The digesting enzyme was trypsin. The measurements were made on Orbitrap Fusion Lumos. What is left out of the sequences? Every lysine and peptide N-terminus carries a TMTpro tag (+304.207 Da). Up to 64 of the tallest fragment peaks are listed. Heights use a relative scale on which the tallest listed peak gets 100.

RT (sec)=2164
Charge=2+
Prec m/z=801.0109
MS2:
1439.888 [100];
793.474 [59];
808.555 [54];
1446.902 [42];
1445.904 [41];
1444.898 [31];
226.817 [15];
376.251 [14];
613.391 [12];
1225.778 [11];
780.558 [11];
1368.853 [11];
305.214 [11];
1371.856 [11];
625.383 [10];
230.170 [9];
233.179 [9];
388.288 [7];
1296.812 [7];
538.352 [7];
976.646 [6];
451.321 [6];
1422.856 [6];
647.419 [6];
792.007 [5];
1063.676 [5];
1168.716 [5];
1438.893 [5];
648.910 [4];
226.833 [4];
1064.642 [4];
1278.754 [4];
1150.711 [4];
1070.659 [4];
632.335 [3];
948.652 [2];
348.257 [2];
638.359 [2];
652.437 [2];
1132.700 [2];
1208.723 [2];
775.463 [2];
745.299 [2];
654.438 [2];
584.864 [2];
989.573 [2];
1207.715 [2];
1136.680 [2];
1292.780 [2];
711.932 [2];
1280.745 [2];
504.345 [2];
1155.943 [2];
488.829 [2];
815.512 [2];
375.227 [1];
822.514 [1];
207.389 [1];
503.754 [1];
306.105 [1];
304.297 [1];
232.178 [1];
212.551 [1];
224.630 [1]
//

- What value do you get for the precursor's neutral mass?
  In daltons, 1600.007, from (m/z − 1.00728) × 2.

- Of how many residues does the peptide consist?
  It contains 7 residues.

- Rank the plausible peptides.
  AKPASSK
Confidence in the match: 0.95

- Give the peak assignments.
  305.214 [cleaved tag] | 348.257 [a1] | 376.251 [b1] | 451.321 [y1] | 488.829 [b4²⁺] | 538.352 [y2] | 613.391 [y6²⁺] | 625.383 [y3] | 775.463 [y5-H2O] | 780.558 [a2] | 792.007 [precursor-H2O²⁺] | 793.474 [y5] | 808.555 [b2] | 948.652 [a4] | 976.646 [b4] | 1063.676 [b5] | 1132.700 [b6-H2O] | 1150.711 [b6] | 1225.778 [y6]

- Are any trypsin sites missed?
  None.

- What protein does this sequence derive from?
  Large ribosomal subunit protein uL1 (rplA, Q6MJ04), residues 197 to 203.

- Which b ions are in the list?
  b1, b2, b4, b5 and b6.

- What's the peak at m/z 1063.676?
  m/z 1063.676, ion b5, the first 5 residues (AKPAS), charge 1+.